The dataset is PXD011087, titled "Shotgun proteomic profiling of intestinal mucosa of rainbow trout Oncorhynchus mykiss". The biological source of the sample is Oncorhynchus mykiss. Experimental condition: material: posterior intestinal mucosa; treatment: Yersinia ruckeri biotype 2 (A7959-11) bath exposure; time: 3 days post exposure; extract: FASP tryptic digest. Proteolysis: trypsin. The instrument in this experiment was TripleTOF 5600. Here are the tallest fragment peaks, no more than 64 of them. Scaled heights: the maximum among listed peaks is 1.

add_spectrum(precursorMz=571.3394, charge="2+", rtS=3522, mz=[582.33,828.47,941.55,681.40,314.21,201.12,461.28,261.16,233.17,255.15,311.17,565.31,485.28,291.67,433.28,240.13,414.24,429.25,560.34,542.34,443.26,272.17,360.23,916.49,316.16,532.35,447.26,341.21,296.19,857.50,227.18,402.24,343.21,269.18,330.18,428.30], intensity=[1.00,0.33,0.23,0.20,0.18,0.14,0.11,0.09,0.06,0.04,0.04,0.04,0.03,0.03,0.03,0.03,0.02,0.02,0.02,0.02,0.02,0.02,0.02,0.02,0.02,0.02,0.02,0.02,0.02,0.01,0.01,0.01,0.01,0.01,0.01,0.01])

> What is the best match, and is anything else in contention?
SILFVPAAAPR (99%)

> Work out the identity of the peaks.
b2 201.12; int(LF-CO) 233.17; int(PAA) 240.13; y2-NH3 255.15; int(LF) 261.16; y2 272.17; y6++ 291.67; int(PAAA) 311.17; b3 314.21; y7++ 341.21; y3 343.21; int(LFV) 360.23; y4 414.24; a4 433.28; b4-H2O 443.26; b4 461.28; y5 485.28; a5 532.35; b5-H2O 542.34; b5 560.34; y6-NH3 565.31; y6 582.33; y7 681.40; y8 828.47; y9 941.55

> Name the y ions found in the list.
y2, y3, y4, y5, y6, y7, y8 and y9.

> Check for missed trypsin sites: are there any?
No missed cleavages.

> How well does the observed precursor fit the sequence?
A theoretical m/z of 571.3400 puts the error at -1.1 ppm.